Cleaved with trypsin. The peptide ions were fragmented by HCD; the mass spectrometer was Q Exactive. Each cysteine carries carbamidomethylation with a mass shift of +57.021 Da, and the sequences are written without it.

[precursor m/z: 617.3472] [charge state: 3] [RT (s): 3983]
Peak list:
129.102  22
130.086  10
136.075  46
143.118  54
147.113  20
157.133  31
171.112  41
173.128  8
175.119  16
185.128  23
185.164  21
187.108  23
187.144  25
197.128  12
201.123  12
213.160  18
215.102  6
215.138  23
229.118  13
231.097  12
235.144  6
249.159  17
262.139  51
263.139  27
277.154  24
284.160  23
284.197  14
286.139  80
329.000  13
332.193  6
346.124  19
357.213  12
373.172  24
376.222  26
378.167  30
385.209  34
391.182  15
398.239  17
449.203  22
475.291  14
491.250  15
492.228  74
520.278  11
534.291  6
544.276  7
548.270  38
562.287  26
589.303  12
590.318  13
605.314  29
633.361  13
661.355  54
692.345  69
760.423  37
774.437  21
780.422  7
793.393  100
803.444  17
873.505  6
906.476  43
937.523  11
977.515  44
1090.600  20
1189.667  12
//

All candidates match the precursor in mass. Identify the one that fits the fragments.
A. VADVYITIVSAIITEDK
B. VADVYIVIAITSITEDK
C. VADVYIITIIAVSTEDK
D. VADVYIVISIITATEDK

B = VADVYIVIAITSITEDK.

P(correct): 0.99
Labelled peaks:
793.393: y(7)
286.139: b(3)
492.228: y(4)
692.345: y(6)
143.118: a(2)
661.355: b(6)
262.139: y(2)
136.075: Y immonium
977.515: y(9)
906.476: y(8)
171.112: b(2)
548.270: b(5)
760.423: b(7)
385.209: b(4)
157.133: internal IA-CO
378.167: internal DVY
605.314: y(5)
263.139: internal VY
376.222: internal VYI
187.144: internal IT-CO
277.154: internal YI
373.172: y(3)-H2O
187.108: internal DV-CO
215.138: internal IT
185.128: internal IA
449.203: internal ADVY
129.102: y(1)-H2O
774.437: y(14)-NH3++
185.164: internal IV-CO
1090.600: y(10)
147.113: y(1)
346.124: internal TED
213.160: internal IV
249.159: internal YI-CO
391.182: y(3)
491.250: internal DVYI
284.197: internal VIA
475.291: internal VYIV
633.361: a(6)
197.128: internal IT-H2O
201.123: internal SI
357.213: a(4)
1189.667: y(11)
231.097: internal TE
520.278: a(5)
130.086: y(1)-NH3
173.128: internal SI-CO
235.144: internal VY-CO
873.505: b(8)
215.102: internal DV